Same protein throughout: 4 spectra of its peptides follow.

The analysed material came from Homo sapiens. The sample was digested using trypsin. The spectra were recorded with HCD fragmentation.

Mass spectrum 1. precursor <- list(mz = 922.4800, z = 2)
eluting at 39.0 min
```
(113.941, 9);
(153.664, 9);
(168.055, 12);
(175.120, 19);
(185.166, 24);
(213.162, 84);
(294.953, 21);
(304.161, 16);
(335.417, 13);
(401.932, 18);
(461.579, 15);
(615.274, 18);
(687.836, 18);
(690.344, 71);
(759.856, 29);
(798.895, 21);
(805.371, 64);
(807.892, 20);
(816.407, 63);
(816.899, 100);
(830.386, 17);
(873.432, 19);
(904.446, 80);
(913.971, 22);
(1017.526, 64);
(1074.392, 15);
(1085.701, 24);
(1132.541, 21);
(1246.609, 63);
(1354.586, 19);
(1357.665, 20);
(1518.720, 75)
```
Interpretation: VLIGSQNDLVDEEKER [99%]
Fragment annotation: y1 175.120; y2 304.161; y5 690.344; y6 805.371; y7 904.446; y8 1017.526; y9 1132.541; y10 1246.609; y11^2 687.836; y13 1518.720; y13^2 759.856; y14^2 816.407; b2 213.162; y14-NH3^2 807.892; a2 185.166; parent-NH3^2 913.971

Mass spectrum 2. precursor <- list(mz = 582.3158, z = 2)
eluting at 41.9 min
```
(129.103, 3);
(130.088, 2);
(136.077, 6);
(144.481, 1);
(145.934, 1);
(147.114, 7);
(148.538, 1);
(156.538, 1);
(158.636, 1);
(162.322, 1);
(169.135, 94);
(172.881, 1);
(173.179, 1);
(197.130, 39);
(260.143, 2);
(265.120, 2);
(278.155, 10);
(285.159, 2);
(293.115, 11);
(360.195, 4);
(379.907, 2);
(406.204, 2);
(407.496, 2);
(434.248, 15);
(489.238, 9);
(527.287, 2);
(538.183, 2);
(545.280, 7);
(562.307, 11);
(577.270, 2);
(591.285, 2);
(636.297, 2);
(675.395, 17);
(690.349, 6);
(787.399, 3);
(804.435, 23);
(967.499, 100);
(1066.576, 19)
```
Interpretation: PVYEIQGVMK [99%]
Fragment annotation: y1 147.114; y2 278.155; y4 434.248; y5 562.307; y6 675.395; y7 804.435; y8 967.499; y9 1066.576; b2 197.130; b3 360.195; b4 489.238; b7 787.399; y1-H2O 129.103; y1-NH3 130.088; y2-H2O 260.143; y5-NH3 545.280; a2 169.135; int. YE-CO 265.120; int. QGV 285.159; int. YE 293.115; int. YEI 406.204; immonium Y 136.077

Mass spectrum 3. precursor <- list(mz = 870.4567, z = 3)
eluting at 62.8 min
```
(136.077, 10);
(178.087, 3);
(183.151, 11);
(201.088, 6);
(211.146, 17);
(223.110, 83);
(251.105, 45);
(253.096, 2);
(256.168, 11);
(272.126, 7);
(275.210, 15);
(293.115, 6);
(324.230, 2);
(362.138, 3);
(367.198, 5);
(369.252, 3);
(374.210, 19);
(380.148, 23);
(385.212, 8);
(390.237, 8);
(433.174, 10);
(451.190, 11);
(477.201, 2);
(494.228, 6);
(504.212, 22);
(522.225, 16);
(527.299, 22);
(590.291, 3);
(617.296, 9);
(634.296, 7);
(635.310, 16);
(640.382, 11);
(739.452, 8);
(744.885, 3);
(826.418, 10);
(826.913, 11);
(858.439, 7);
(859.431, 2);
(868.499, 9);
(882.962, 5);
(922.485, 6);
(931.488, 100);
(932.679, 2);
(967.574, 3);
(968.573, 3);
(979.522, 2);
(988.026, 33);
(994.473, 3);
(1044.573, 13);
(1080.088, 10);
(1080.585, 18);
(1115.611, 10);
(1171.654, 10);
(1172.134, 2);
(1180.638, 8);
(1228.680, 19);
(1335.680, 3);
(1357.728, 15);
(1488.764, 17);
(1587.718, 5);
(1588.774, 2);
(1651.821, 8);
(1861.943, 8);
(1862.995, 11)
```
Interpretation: SYEAALLPLYMEGGFVEVIHDKK [99%]
Fragment annotation: y2 275.210; y3 390.237; y4 527.299; y5 640.382; y6 739.452; y7 868.499; y8 967.574; y10 1171.654; y11 1228.680; y12 1357.728; y13 1488.764; y13^2 744.885; y14 1651.821; y14^2 826.418; y15^2 882.962; y16^2 931.488; y17^2 988.026; y18^2 1044.573; y19^2 1080.088; y20^2 1115.611; b2 251.105; b3 380.148; b4 451.190; b5 522.225; b6 635.310; y16-H2O^2 922.485; y17-NH3^2 979.522; b3-H2O 362.138; b4-H2O 433.174; b5-H2O 504.212; b6-H2O 617.296; a2 223.110; a5 494.228; int. LP-CO 183.151; int. EA 201.088; int. LP 211.146; int. HD 253.096; int. AAL 256.168; int. EAA 272.126; int. YE 293.115; int. LLP 324.230; int. AALL 369.252; int. PLY 374.210; int. EAAL 385.212; int. PLYME 634.296; immonium Y 136.077; y14^2 iso1 826.913; y8 iso1 968.573; y19^2 iso1 1080.585

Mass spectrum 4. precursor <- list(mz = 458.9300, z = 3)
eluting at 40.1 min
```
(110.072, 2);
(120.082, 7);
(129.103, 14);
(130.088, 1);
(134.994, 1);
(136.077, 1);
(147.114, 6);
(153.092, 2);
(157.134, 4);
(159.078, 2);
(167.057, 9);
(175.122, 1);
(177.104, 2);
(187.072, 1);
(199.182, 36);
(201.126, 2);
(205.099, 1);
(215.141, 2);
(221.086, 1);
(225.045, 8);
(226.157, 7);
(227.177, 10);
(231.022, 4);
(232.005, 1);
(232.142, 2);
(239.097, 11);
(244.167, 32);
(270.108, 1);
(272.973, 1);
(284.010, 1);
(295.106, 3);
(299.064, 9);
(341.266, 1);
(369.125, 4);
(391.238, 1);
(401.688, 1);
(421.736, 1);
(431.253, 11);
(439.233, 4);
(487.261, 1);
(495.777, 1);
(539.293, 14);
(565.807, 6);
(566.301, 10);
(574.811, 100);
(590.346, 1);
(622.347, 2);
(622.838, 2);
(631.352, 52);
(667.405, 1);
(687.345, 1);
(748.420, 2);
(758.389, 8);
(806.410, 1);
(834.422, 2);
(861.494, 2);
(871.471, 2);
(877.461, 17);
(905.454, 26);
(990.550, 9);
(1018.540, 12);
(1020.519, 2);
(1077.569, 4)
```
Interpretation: ILASEIRSNFPK [90%]
Fragment annotation: y1 147.114; y2 244.167; y3 391.238; y6 748.420; y7 861.494; y7^2 431.253; y8 990.550; y8^2 495.777; y9 1077.569; y9^2 539.293; y10^2 574.811; y11^2 631.352; b2 227.177; y1-H2O 129.103; y1-NH3 130.088; y2-H2O 226.157; y8-NH3^2 487.261; y10-H2O^2 565.807; y10-NH3^2 566.301; y11-H2O^2 622.347; y11-NH3^2 622.838; a2 199.182; int. AS 159.078; immonium F 120.082

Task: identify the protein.
Protein THEMIS (THEMIS, Q8N1K5).

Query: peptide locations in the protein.
PVYEIQGVMK (227-236), ILASEIRSNFPK (318-329), SYEAALLPLYMEGGFVEVIHDKK (420-442), VLIGSQNDLVDEEKER (607-622).

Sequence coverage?
61 of 641 residues; coverage 10%.